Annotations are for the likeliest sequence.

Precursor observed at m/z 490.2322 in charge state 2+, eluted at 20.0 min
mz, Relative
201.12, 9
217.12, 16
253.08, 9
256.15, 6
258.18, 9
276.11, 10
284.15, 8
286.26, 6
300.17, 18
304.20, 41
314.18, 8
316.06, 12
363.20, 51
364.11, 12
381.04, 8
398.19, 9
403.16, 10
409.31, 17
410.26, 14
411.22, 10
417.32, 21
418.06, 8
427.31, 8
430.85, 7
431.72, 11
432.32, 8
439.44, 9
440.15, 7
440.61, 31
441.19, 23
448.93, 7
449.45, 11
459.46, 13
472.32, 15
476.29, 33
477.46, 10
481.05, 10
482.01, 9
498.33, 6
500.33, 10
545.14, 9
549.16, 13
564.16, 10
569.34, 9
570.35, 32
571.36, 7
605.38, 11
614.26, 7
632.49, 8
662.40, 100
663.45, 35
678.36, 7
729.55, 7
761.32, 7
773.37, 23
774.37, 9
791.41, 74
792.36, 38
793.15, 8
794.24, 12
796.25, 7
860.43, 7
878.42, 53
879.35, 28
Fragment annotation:
ion	m/z
y2	276.11
y3	363.20
y4	476.29
y5	605.38
y6	662.40
y7	791.41
y8	878.42
y2-H2O	258.18
y7-H2O	773.37
y8-H2O	860.43
y8-H2O^2	430.85
b3-H2O	300.17
y3+i	364.11
y4+i	477.46
y6+i	663.45
y7+i	792.36
y8+i	879.35
Leading candidate: TSEGEISEK
Est. probability: 0.99
Mass error: -0.7 ppm
Share of listed intensity explained: 49%
Backbone bonds with an ion: 7 of 8
Observed mass: 978.450 Da

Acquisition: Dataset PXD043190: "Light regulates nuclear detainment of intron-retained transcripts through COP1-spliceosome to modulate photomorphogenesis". Sample organism: Arabidopsis thaliana. Conditions of this sample: genotype: DCS5 overexpression (YFP tag); treatment: immunoprecipitation bait DCS5 (YFP tag). Enzyme: trypsin. Peptides were fragmented with HCD and the spectra were recorded on Orbitrap Fusion. MS2 resolution: low (0.5 m/z tolerance).